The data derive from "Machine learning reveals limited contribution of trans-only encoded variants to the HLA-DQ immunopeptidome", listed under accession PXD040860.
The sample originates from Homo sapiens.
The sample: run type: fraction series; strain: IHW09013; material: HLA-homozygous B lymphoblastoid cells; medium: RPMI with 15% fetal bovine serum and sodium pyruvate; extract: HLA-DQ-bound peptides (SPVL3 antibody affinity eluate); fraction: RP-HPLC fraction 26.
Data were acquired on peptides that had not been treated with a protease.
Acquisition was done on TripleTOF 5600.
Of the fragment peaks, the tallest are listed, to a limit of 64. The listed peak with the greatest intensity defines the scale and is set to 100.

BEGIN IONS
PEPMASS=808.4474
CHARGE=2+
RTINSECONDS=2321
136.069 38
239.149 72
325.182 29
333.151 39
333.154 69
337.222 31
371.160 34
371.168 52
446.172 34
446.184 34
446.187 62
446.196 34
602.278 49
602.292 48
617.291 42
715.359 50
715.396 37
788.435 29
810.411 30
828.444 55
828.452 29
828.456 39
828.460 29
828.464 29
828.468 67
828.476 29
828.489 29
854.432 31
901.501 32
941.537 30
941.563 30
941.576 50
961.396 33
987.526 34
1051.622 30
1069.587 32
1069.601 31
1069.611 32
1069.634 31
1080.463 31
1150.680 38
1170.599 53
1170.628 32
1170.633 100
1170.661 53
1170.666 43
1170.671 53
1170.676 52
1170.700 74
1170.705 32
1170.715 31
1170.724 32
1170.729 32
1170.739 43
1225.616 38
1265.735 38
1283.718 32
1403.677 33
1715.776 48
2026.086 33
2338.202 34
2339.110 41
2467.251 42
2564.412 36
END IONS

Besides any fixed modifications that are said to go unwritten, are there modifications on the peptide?
Modifications to report: none.

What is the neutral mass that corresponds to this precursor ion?
1614.880 Da, found by subtracting 1.00728 from the m/z and multiplying the difference by 2.

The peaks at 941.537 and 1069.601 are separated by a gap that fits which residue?
The peaks are 128.064 apart, matching glutamine (Q) with residue mass 128.059.

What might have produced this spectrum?
1) ANFLTQILLRPGASD | 0.99

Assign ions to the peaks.
| m/z | ion |
|---|---|
| 333.154 | b3 |
| 446.187 | y5 |
| 602.292 | y6 |
| 715.359 | y7 |
| 788.435 | b7 |
| 828.456 | y8 |
| 901.501 | b8 |
| 941.537 | y9 |
| 1069.601 | y10 |
| 1170.661 | y11 |
| 1170.700 | b10 |
| 1265.735 | y12-H2O |
| 1283.718 | y12 |

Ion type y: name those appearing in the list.
y5, y6, y7, y8, y9, y10, y11 and y12.

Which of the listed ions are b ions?
b3, b7, b8 and b10.

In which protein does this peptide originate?
Dolichol-phosphate mannosyltransferase subunit 1 (DPM1, O60762), residues 168 to 182.

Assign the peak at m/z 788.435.
The signal at m/z 788.435 is annotated b7: the first 7 residues (ANFLTQI), charge 1+.